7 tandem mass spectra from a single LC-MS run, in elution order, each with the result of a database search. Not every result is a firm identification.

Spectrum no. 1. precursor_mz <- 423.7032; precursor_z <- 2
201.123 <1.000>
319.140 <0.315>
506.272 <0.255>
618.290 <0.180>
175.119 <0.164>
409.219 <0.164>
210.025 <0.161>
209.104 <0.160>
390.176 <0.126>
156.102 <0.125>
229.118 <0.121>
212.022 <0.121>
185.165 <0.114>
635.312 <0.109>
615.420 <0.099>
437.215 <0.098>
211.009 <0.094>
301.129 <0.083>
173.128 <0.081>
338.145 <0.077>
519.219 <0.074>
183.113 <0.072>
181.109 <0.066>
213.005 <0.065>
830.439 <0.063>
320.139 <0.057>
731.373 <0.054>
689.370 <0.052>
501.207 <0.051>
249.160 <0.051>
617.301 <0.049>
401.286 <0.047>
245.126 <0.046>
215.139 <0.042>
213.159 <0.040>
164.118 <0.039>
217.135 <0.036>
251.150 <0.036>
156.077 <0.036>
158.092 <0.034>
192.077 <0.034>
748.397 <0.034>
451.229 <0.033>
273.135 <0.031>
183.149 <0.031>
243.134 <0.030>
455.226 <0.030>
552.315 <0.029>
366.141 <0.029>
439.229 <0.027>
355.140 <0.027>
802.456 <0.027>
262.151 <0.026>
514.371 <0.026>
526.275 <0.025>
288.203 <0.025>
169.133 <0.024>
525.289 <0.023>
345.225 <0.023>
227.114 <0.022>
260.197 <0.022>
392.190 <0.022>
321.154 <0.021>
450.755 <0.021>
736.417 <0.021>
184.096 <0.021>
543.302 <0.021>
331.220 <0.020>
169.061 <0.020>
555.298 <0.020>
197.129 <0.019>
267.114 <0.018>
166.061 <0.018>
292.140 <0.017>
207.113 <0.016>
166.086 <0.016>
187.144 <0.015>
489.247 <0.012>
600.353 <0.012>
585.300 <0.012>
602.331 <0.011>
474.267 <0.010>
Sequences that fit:
- DIVEAHY, very strong
Modified residues: none
Observed mass: 845.392 Da
Order taken from the database: H6-Y7
Peak annotations:
319.140,y2
390.176,y3
519.219,y4
618.290,y5
731.373,y6
229.118,b2
301.129,y2-H2O
501.207,y4-H2O
201.123,a2
338.145,internal EAH
437.215,internal VEAH

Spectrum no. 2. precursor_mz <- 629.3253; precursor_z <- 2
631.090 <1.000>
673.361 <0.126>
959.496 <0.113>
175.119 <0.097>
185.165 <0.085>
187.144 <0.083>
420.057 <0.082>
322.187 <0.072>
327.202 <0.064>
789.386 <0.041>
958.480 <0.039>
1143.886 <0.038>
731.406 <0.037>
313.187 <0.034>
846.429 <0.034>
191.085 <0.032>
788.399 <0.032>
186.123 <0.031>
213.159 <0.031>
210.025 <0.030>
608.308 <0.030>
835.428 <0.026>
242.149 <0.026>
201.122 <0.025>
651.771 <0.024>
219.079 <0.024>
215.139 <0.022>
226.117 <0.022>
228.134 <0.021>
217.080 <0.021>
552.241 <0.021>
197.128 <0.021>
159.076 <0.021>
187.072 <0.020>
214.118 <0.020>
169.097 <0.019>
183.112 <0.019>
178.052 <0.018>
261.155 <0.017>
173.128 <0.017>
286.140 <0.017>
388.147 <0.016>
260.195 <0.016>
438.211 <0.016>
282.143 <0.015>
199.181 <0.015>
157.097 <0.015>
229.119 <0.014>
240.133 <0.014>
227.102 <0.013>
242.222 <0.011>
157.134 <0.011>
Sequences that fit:
- DAIGLDGEVVNR, moderate
Observed mass: 1256.636 Da
Peak annotations:
175.119,y1
673.361,y6
788.399,y7
958.480,y9
187.072,b2
282.143,b3-H2O
159.076,a2

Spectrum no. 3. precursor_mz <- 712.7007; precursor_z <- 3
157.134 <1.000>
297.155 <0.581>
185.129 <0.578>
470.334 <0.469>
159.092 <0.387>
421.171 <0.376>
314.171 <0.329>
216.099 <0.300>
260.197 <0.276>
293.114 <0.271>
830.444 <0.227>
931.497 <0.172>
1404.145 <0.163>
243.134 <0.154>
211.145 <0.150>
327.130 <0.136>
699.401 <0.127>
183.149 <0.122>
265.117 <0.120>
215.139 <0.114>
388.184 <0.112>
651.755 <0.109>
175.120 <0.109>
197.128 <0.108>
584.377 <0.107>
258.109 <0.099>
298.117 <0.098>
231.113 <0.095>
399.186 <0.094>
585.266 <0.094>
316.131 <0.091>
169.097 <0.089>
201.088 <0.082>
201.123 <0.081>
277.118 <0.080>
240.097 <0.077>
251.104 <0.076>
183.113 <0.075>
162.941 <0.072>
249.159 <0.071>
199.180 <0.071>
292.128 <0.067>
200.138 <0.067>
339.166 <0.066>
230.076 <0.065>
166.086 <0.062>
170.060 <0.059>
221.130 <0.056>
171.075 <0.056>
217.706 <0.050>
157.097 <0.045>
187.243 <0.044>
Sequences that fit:
- AIEIYEQVATSTMDNPLLK, weak
- AIEIYEQIGTSTMDNPLLK, very weak
Observed mass: 2135.080 Da
Peak annotations, assuming the first:
260.197,y2
470.334,y4
584.377,y5
699.401,y6
830.444,y7
931.497,y8
185.129,b2
314.171,b3
157.134,a2
327.130,internal DNP
421.171,internal YEQ

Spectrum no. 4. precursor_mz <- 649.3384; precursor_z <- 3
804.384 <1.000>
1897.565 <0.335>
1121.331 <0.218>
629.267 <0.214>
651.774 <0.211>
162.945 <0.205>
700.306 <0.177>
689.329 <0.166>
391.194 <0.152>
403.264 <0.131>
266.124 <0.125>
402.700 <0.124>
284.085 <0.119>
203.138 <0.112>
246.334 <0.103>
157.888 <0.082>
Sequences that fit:
- KFDLGQDVVDFTGHALAL, weak
Observed mass: 1944.993 Da
Peak annotations:
203.138,y2
391.194,b3
804.384,b7
402.700,b7(2+)
266.124,internal GHA

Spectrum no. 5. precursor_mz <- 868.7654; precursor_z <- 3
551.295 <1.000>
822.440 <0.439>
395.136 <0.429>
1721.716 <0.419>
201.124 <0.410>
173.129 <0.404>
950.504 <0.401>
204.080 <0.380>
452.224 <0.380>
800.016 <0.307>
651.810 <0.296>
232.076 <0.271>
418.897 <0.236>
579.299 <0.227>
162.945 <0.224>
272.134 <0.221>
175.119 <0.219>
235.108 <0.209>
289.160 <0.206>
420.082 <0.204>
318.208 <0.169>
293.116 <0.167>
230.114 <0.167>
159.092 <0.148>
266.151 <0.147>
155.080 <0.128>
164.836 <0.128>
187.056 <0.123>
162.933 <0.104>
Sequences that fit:
- SLIATELLDSGYEFDQGTIVYNR, strong
Modified residues: none
Observed mass: 2603.274 Da
Order taken from the database: S1-L2, I3-D15, G17-I19
Peak annotations:
175.119,y1
289.160,y2
452.224,y3
551.295,y4
822.440,y7
950.504,y8
201.124,b2
272.134,y2-NH3
173.129,a2

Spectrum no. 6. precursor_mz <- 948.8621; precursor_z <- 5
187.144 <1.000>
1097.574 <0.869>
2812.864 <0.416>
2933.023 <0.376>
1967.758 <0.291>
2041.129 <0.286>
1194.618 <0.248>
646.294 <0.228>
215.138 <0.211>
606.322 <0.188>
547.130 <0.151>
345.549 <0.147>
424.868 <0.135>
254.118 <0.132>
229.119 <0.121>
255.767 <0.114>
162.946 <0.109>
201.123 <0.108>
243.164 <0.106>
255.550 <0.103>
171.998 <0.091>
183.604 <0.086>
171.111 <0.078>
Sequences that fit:
- TLDTLEAFKEHISEFTGEAEKEVDLEQYFQNPLQLHC(+57.02)TTK picked at isotope +1, weak
Observed mass: 4739.274 Da (M+1 peak)
Peak annotations:
646.294,y5
1097.574,y9
606.322,y10(2+)
215.138,b2
187.144,a2
201.123,internal IS
229.119,internal LD

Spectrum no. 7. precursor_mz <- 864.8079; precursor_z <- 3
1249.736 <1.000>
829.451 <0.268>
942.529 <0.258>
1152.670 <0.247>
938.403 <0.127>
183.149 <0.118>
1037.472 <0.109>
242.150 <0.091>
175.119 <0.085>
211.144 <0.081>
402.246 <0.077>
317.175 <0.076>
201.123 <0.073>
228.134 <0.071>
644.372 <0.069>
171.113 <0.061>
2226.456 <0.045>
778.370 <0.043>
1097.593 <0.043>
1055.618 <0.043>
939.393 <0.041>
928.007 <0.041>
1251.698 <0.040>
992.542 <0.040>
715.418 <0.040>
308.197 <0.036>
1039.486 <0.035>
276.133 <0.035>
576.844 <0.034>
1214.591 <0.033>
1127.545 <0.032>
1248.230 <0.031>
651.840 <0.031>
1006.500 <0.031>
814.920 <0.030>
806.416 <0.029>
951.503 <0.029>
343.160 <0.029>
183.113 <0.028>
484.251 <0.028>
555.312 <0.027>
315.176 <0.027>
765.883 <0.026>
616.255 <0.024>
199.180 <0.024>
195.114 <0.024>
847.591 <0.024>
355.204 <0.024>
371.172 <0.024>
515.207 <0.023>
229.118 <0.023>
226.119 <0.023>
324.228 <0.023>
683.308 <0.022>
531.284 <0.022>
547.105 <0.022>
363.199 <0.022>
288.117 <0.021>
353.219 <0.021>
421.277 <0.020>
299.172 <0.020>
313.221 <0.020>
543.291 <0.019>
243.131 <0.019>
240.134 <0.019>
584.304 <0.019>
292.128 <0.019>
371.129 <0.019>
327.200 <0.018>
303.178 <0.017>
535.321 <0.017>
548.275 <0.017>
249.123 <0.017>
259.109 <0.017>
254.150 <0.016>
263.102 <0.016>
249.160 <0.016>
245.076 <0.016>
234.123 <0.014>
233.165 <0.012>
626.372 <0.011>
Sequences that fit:
- IGAVVDVQFDEGLPPILNALEVAGR, very strong
Modified residues: none
Observed mass: 2591.402 Da
Order taken from the database: I1-G2, V4-D6, V7-L13, A23-G24
Peak annotations:
175.119,y1
303.178,y3
402.246,y4
531.284,y5
644.372,y6
715.418,y7
829.451,y8
942.529,y9
1055.618,y10
1152.670,y11
576.844,y11(2+)
1249.736,y12
171.113,b2
242.150,b3
555.312,b6
183.149,internal LP-CO
195.114,internal PP
201.123,internal EV-CO
211.144,internal LP
228.134,internal VQ
229.118,internal EV
243.131,internal LE
245.076,internal DE
263.102,internal FD
276.133,internal QF
299.172,internal LNA
308.197,internal LPP
324.228,internal PIL
327.200,internal GAVV
343.160,internal DVQ
421.277,internal LPPI
535.321,internal PPILN

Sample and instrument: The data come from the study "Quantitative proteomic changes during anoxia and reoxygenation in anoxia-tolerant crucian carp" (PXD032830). The protein sample was treated with trypsin for digestion. Note that the instrument was Q Exactive.